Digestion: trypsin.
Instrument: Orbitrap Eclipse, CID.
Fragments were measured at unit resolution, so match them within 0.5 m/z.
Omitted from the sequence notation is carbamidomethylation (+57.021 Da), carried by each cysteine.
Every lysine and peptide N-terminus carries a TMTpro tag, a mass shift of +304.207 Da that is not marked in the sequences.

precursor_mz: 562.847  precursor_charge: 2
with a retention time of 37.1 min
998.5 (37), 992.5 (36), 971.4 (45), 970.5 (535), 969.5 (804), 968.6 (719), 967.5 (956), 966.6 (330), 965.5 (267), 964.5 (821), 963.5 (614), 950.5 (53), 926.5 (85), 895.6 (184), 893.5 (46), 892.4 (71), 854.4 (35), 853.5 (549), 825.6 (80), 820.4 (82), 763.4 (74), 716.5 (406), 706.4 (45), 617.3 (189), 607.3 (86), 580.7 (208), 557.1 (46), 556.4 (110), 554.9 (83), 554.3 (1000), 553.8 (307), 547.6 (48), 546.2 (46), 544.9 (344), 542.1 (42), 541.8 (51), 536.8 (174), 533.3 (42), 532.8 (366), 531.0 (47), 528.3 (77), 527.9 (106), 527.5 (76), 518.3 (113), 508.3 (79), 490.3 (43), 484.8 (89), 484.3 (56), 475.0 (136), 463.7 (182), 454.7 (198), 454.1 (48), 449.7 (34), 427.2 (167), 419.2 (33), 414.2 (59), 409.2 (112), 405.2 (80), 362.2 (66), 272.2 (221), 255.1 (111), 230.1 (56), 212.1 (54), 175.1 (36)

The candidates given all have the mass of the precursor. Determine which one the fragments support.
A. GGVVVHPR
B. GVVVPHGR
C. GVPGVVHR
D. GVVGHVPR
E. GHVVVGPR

A, namely GGVVVHPR. Ion types: b and y; matched: 16 for A, 5 for B, 4 for C, 10 for D and 8 for E.

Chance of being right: 99%
Peaks accounted for:
175.1 → y1
255.1 → y2-NH3
272.2 → y2
362.2 → b1
409.2 → y3
419.2 → b2
427.2 → b6++
508.3 → y4
518.3 → b3
554.3 → precursor-H2O++
607.3 → y5
617.3 → b4
706.4 → y6
716.5 → b5
763.4 → y7
825.6 → a6
853.5 → b6
854.4 → b6 M+1
950.5 → b7